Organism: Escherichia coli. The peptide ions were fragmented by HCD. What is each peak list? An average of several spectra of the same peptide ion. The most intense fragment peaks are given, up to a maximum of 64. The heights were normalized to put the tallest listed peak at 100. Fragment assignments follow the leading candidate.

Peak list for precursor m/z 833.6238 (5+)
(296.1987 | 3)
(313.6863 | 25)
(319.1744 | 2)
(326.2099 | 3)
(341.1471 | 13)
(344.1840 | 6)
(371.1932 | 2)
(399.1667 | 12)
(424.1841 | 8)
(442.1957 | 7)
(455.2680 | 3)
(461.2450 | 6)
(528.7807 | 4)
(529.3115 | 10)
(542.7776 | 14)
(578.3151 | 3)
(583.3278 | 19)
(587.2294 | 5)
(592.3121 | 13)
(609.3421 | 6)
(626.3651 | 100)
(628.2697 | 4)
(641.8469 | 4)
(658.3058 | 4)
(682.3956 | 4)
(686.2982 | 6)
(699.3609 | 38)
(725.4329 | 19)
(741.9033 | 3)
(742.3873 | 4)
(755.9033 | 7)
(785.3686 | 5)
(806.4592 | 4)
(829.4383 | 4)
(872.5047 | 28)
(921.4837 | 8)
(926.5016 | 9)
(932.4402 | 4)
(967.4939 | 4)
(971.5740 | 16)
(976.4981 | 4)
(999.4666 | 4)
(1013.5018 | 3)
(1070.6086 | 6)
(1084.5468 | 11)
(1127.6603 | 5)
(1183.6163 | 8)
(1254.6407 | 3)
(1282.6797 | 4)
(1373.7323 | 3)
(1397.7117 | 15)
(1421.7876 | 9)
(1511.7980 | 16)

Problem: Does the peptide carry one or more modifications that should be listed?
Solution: None.

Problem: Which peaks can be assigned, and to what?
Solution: y3 319.17, y5 529.31, y6 626.37, y6^2 313.69, y7 725.43, y8 872.50, y9 971.57, y11 1127.66, y13 1373.73, b8 806.46, b9 921.48, b9^2 461.25, b10 1084.55, b10^2 542.78, b11 1183.62, b11^2 592.31, b12 1282.68, b12^2 641.85, b13 1397.71, b13^2 699.36, b14^2 755.90, b18^2 976.50, b22^2 1254.64, y6-NH3 609.34, b18-H2O^2 967.49, internal PQD 341.15, internal IEQ 371.19, internal PWD 399.17, internal PQDT 442.20, internal PWDMG 587.23, internal PQDTW 628.27, internal PWDMGV 686.30

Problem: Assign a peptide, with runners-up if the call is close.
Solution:
#1 PAGRPLVDDYVVDIPQDTWIEQPWDMGVVFVPPISGR (firm, 99%)